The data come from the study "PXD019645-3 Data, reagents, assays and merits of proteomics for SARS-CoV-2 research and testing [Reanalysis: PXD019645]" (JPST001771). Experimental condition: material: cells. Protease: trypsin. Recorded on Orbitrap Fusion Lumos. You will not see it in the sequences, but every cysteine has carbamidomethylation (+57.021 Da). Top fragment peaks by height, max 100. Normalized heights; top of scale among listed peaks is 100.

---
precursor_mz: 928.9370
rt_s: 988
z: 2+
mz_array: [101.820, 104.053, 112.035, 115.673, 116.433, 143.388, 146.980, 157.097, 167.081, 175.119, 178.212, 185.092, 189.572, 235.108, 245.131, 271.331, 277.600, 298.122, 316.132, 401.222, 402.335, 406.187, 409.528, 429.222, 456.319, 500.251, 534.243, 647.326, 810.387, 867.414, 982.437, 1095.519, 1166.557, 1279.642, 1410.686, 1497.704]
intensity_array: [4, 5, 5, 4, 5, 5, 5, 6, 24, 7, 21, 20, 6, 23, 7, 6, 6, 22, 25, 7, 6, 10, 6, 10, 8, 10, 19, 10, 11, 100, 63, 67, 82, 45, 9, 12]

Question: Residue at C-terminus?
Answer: R = arginine.

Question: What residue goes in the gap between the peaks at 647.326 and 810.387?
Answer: The interval measures 163.061 and matches tyrosine (Y), residue mass 163.063.

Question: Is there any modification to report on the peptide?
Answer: No modification to report.

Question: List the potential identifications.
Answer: DFPSMLALDGYIQACR
Assignment confidence: confident
Other candidates: none in contention

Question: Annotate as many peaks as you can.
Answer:
y1	175.119
y3	406.187
y4	534.243
y5	647.326
y6	810.387
y7	867.414
y8	982.437
y9	1095.519
y10	1166.557
y11	1279.642
y12	1410.686
y13	1497.704
a2	235.108
internal-PS-CO	157.097
internal-PS-H2O	167.081
internal-PS	185.092
internal-ML	245.131
internal-PSM-H2O	298.122
internal-PSM	316.132
internal-PSMLA	500.251
immonium M	104.053

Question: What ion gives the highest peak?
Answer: The signal at m/z 867.414 corresponds to y7, namely the last 7 residues (GYIQACR), charge 1+.